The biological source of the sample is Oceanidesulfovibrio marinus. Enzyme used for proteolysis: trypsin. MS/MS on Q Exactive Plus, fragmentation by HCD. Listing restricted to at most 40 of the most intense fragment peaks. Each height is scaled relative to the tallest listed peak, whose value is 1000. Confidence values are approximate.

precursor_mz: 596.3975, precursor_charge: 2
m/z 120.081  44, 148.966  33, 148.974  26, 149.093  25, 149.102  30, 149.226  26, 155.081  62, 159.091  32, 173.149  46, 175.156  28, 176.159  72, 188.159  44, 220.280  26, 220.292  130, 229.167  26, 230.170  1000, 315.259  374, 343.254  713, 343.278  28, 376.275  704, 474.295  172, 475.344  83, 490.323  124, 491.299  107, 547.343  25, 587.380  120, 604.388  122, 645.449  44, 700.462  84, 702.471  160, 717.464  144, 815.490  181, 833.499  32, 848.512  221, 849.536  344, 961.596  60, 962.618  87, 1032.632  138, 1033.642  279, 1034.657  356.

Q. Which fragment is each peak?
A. 376.275 (y1 +K[TMT6plex]), 475.344 (y2 +V), 645.449 (y4 +GL), 702.471 (y5 +G), 849.536 (y6 +F), 343.254 (b1 +[TMT6plex]-I), 490.323 (b2 +F), 547.343 (b3 +G), 315.259 (a1), 120.081 (immonium F), 230.170 (tag ion)

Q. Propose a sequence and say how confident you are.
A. [TMT6plex]-IFGGLVK[TMT6plex]
Match confidence: 0.98

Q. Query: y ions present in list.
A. y1, y2, y4, y5 and y6.

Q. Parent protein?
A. FAD-dependent oxidoreductase (E8L03_11030, A0ABX6NGM8), residues 460 to 466; number of other genes with the same peptide: 1.

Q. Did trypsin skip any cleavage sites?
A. It has none.